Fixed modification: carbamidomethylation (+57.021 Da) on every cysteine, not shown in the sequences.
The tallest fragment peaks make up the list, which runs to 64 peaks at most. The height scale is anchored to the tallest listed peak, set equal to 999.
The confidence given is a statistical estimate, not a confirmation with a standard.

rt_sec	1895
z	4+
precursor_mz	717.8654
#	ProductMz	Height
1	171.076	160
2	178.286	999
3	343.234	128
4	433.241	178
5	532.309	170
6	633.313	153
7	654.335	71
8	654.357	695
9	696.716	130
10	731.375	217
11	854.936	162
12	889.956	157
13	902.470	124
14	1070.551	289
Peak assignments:
m/z 433.241: y4
m/z 532.309: y5
m/z 902.470: y9
m/z 633.313: b11^2
m/z 889.956: b16^2
m/z 731.375: b13-H2O^2
Peptide call: KLDVEAPHEVM(ox)LTIDASTGQNAVSQAK, 60%

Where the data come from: The sample was taken from Escherichia coli. The sample: run type: fraction series; strain: K12; material: affinity pull-down eluate from cell lysate; genotype: SPA-tagged yacL; treatment: anti-FLAG pull-down, bait YacL; extract: sulfo-SDA crosslinked tryptic peptides, peptide size exclusion fraction; fraction: SEC fraction 07. enzyme=trypsin. Instrument used: Orbitrap Fusion Lumos.